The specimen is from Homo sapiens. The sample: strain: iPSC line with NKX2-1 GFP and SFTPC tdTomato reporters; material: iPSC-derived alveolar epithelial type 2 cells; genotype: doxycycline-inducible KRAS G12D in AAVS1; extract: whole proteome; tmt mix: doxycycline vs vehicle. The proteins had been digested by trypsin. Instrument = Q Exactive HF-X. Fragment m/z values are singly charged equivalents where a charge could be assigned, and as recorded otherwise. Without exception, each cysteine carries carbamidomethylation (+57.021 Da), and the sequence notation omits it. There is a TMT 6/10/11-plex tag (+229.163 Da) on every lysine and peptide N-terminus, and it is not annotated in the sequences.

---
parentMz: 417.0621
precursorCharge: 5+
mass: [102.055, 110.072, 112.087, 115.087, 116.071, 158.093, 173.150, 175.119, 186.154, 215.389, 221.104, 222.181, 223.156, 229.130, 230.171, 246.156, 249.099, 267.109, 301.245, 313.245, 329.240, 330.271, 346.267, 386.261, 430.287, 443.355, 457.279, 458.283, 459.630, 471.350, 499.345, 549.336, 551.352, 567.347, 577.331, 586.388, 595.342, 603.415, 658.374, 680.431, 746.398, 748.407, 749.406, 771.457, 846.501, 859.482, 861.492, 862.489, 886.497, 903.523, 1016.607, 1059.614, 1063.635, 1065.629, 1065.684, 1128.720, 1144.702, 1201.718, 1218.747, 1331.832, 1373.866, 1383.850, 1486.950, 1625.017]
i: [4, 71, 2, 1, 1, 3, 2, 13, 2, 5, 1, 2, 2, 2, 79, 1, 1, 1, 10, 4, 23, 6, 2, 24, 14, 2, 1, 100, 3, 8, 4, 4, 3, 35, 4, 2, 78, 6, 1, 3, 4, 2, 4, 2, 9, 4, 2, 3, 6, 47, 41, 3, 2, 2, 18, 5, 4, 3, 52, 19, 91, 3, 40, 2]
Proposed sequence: VEHIKLGGGEKAR
Reliability: 99%
Theoretical neutral mass: 2080.2725 Da
Error: +0.8 ppm
Protein match: Methylcrotonoyl-CoA carboxylase beta chain, mitochondrial (MCCC2, Q9HCC0)
Species: Homo sapiens
Observed mass: 2080.274 Da
Stretches of unproven order: G8-E10
Interpreted peaks:
mz,ion
102.055,imm(E)
110.072,imm(H)
112.087,imm(R-NH3)
158.093,y1-NH3
175.119,y1
229.130,y2-NH3
230.171,cleaved tag
246.156,y2
249.099,int. EH-H2O
267.109,int. EH
301.245,a1
329.240,b1
430.287,a2
443.355,int. IK-CO
458.283,b2
471.350,int. IK
567.347,a3
577.331,b3-H2O
586.388,y3-NH3
595.342,b3
603.415,y3
846.501,y6
886.497,y7-NH3
903.523,y7
1016.607,y8
1065.684,b5
1331.832,b9-H2O
1373.866,y9
1486.950,y10